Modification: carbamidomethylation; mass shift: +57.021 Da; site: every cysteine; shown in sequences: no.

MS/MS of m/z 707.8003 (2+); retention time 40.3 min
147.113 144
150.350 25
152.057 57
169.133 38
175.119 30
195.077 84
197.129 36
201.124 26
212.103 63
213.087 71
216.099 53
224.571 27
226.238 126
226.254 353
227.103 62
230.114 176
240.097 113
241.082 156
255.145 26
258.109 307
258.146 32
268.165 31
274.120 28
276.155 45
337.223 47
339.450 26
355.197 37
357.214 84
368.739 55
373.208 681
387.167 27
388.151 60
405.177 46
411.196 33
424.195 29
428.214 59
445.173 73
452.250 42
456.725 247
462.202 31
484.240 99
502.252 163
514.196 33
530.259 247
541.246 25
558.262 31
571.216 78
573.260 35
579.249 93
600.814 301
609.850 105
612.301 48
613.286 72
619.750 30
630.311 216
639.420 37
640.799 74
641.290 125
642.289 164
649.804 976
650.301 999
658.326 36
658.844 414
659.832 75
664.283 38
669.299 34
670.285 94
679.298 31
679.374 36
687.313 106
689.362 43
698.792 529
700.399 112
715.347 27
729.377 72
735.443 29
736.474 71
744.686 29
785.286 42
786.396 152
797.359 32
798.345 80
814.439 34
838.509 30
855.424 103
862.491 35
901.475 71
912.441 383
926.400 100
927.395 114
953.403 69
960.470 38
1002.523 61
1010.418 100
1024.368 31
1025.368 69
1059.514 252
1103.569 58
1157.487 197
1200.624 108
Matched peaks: 147.113 = y1 +K | 276.155 = y2 +E | 373.208 = y3 +P | 502.252 = y4 +E | 630.311 = y5 +Q | 729.377 = y6 +V | 786.396 = y7 +G | 953.403 = y8 +S(+79.97) | 1010.418 = y9 +G | 1157.487 = y10 +F | 579.249 = y10(2+) | 258.109 = b2 +QE | 405.177 = b3 +F | 462.202 = b4 +G | 785.286 = b7 +S(+79.97)GV | 258.146 = y2-18 | 355.197 = y3-18 | 484.240 = y4-18 | 612.301 = y5-18 | 613.286 = y5-17 | 855.424 = y8-98 | 428.214 = y8-98(2+) | 912.441 = y9-98 | 456.725 = y9-98(2+) | 1059.514 = y10-98 | 530.259 = y10-98(2+) | 240.097 = b2-18 | 241.082 = b2-17 | 387.167 = b3-18 | 388.151 = b3-17 | 445.173 = b4-17 | 687.313 = b7-98 | 1024.368 = b9-18 | 1025.368 = b9-17 | 230.114 = a2 | 698.792 = prec-18(2+) | 227.103 = internal-EP
Proposed sequence: QEFGS(+79.97)GVQEPEK (99%)
Elemental formula: C57H88N15O25P
Monoisotopic mass: 1413.5813 Da
Mass error: +3.3 ppm
Intensity explained: 46%
Cleavages seen: 10 of 11
Residues whose order the peaks leave open: Q1-E2

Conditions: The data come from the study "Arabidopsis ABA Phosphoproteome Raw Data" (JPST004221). The origin of the sample is Arabidopsis thaliana. Experimental condition: strain: Col-0; genotype: wild type; material: root; treatment: abscisic acid (ABA); dose: 50 µM; time: 0 min; extract: phosphopeptide enrichment (HAMMOC). Protease for the digest: trypsin. Spectra were recorded on Q Exactive using HCD fragmentation.